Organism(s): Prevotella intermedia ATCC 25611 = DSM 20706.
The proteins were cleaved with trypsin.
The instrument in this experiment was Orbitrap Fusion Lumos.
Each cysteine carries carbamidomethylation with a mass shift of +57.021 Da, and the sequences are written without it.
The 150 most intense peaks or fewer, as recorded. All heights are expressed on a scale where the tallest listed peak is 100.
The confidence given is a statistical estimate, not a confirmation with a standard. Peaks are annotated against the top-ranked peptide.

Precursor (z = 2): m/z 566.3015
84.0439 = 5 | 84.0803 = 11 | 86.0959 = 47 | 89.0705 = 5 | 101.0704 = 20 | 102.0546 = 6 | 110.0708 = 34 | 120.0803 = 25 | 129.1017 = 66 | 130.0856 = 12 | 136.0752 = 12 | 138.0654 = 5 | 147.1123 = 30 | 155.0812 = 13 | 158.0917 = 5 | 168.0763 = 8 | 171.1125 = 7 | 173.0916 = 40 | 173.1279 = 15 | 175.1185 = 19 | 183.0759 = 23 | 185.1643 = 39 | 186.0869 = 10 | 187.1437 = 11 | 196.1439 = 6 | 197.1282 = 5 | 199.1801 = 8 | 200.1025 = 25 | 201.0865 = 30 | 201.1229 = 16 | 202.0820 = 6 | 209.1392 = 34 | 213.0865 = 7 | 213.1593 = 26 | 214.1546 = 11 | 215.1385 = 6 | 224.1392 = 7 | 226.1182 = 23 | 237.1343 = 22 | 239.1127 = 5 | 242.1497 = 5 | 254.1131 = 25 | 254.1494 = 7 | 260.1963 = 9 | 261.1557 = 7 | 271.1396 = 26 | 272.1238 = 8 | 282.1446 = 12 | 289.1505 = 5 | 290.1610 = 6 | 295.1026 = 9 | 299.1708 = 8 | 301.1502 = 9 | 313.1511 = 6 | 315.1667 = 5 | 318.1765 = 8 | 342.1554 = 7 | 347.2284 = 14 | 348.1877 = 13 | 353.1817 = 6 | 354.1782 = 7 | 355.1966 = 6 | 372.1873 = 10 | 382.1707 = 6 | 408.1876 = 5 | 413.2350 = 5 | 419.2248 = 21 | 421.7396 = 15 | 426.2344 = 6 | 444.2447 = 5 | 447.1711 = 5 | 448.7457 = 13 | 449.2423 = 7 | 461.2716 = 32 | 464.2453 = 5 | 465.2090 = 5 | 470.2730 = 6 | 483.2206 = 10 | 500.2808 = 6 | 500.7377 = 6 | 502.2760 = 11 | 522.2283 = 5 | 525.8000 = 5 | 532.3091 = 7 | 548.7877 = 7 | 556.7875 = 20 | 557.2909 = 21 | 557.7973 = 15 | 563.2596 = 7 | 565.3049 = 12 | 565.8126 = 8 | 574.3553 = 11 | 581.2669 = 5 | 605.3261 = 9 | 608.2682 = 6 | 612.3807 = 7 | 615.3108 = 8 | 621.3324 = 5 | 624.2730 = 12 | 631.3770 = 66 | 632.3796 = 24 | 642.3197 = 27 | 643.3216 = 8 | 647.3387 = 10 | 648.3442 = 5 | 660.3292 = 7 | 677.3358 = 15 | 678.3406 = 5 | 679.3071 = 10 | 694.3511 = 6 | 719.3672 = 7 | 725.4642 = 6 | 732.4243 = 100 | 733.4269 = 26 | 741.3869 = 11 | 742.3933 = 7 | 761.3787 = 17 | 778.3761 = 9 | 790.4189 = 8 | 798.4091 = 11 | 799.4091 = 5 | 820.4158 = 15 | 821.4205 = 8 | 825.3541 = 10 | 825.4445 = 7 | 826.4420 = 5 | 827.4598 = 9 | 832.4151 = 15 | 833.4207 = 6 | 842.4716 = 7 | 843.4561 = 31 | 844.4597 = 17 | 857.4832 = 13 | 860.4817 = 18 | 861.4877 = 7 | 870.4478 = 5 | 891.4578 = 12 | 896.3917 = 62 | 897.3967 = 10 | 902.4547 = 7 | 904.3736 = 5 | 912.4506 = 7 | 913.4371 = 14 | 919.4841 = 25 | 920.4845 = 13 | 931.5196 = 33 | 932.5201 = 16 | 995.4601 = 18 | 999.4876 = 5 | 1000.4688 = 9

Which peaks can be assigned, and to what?
84.0439 = Imm-E-18 | 84.0803 = Imm-K-17 | 86.0959 = Imm-L/I | 101.0704 = Imm-Q | 102.0546 = a1 | 129.1017 = y1-18 | 130.0856 = y1-17 | 147.1123 = y1 | 173.0916 = a2 | 183.0759 = b2-18 | 201.0865 = b2 | 254.1131 = b3-18 | 260.1963 = y2 | 271.1396 = int. AAQ | 272.1238 = b3 | 301.1502 = int. AQT | 315.1667 = int. INS | 347.2284 = y3 | 372.1873 = int. AAQT | 382.1707 = b4-18 | 421.7396 = y8-18^2 | 444.2447 = y4-17 | 461.2716 = y4 | 483.2206 = b5-18 | 574.3553 = y5 | 631.3770 = y6 | 632.3796 = y6 iso1 | 732.4243 = y7 | 733.4269 = y7 iso1 | 842.4716 = y8-18 | 843.4561 = y8-17 | 844.4597 = y8-17 iso1 | 860.4817 = y8 | 861.4877 = y8 iso1 | 931.5196 = y9 | 932.5201 = y9 iso1

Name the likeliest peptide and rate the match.
EAAQTGINSLK
Estimated probability: 99%
Probable co-eluting peptide: IVVTNSSINGK [z=2] - 213.1593 = b2 | 318.1765 = y3 | 605.3261 = y6 | 719.3672 = y7 | 820.4158 = y8 | 919.4841 = y9